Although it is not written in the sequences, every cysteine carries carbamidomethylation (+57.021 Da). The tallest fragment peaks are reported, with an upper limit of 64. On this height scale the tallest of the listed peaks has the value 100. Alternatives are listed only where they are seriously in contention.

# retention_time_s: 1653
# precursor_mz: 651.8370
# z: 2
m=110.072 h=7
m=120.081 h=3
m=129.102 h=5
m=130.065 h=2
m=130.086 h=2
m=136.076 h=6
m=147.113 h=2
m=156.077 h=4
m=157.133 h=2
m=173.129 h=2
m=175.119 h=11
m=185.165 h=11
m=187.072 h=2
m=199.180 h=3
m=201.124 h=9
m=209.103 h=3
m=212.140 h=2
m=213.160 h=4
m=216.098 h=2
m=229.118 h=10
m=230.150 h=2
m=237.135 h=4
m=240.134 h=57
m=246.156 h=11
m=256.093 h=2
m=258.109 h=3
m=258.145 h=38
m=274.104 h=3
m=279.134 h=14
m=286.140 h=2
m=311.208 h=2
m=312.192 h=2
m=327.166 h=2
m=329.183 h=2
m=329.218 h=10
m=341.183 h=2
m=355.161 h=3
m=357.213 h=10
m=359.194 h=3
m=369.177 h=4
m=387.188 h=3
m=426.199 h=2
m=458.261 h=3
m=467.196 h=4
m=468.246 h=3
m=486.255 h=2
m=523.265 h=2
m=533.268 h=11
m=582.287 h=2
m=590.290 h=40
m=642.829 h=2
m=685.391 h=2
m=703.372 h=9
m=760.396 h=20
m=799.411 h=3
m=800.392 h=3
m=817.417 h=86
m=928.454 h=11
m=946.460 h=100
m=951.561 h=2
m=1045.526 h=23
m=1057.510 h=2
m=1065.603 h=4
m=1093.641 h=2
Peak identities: int SL-28 = 173.129; y1 = 175.119; int LV-28 = 185.165; int EG = 187.072; int SL = 201.124; int LV = 213.160; int GGT = 216.098; int VE = 229.118; a3 = 230.150; b3-18 = 240.134; y2 = 246.156; b3 = 258.145; int VEG = 286.140; int IGGT = 329.183; a4 = 329.218; b4 = 357.213; a5 = 458.261; b5-18 = 468.246; b5 = 486.255; y11(2+) = 523.265; y5 = 533.268; b7-18 = 582.287; y6 = 590.290; precursor-18(2+) = 642.829; y7 = 703.372; y8 = 760.396; y9-18 = 799.411; y9-17 = 800.392; y9 = 817.417; y10-18 = 928.454; y10 = 946.460; y11 = 1045.526; b12 = 1057.510
Potential peptides:
#1 GSLVEGGIGGTEAR | 99%
Molecular formula: C53H91N17O21 | Precursor mass error: +1.5 ppm | Intensity explained: 83% | Cleavages seen: 9 of 13 | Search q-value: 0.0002 | Neutral mass: 1301.659 Da | Residues whose order the peaks leave open: G1-L3, G10-E12

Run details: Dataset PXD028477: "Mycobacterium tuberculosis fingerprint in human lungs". Species in the dataset: Homo sapiens and Mycobacterium tuberculosis H37Rv. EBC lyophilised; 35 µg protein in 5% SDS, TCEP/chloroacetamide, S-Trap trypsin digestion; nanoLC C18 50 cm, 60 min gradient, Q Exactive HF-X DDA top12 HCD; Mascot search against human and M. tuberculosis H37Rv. The sample: material: exhaled breath condensate; extract: total protein, trypsin digest. Proteins were proteolysed with trypsin. Instrument: Q Exactive HF-X.